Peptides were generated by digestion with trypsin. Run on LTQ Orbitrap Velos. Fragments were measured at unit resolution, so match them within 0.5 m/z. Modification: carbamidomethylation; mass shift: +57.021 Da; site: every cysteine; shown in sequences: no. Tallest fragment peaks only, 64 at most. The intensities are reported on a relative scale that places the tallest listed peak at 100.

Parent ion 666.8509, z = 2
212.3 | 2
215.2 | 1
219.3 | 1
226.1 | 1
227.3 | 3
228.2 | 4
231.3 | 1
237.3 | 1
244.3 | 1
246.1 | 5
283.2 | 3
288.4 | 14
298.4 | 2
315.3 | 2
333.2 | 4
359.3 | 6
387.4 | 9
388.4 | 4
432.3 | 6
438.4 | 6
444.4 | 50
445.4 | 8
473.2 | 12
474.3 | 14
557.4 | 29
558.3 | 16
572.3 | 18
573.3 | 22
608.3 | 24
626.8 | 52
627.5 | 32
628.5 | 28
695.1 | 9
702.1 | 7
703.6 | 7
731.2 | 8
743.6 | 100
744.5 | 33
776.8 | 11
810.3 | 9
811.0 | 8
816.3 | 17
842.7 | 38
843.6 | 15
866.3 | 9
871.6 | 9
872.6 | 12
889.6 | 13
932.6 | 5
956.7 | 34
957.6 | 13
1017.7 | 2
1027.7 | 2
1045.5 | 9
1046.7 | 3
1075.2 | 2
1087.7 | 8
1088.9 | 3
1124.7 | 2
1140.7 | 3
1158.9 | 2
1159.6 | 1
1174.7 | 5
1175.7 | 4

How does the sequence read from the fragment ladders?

The precursor at m/z 666.8509 with charge 2+ has a neutral mass of 1331.687 Da.

The y series goes from the C-terminus, and its starting value is water plus a proton (19.018):
y2 288.4: +269.4 = a gap (could be L/I + R, in either order)
y3 387.4: +99.0 = V
y4 444.4: +57.0 = G
y5 557.4: +113.0 = L/I
y6 628.5: +71.1 = A
y7 743.6: +115.1 = D
y8 842.7: +99.1 = V
y9 956.7: +114.0 = N
y10 1087.7: +131.0 = M
y11 1174.7: +87.0 = S
End of the y ladder to MH+: 158.0 = a gap (could be A + S, or G + T, in either order)

b series (read from the N-terminus; start 1.007, a proton):
b? 246.1: +245.1 = a gap (could be M + N, in either order)
b? 889.6: +643.5 = a stretch that the mass alone does not identify
b? 1045.5: +155.9 = a gap (could be R, or G + V, in either order)
MH+ less water exceeds the last b ion by 269.2, corresponding to a gap (could be L/I + R, in either order)

What the steps support is <158.0>SMNVDALGV<269.4>; they leave the rest open. Leu and Ile weigh the same, so both are written L.

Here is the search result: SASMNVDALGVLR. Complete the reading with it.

The gap of 158.0 is SA, calculated 158.069.
The gap of 269.4 is LR, calculated 269.185.
Its calculated mass is 1331.687 Da, and the precursor gives 1331.687.

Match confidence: secure, 99%
Assigned peaks: b3-H2O+ = 228.2, b3+ = 246.1, y2+ = 288.4, b4-H2O+ = 359.3, y3+ = 387.4, y4+ = 444.4, y4+ 13C = 445.4, b5-H2O+ = 473.2, b5-NH3+ = 474.3, y5+ = 557.4, b6-H2O+ = 572.3, b6-NH3+ = 573.3, y6+ = 628.5, y7+ = 743.6, y7+ 13C = 744.5, y8+ = 842.7, y8+ 13C = 843.6, b9-H2O+ = 871.6, b9+ = 889.6, y9+ = 956.7, y9+ 13C = 957.6, b11+ = 1045.5, b11+ 13C = 1046.7, y10+ = 1087.7, y10+ 13C = 1088.9, b12-H2O+ = 1140.7, y11+ = 1174.7, y11+ 13C = 1175.7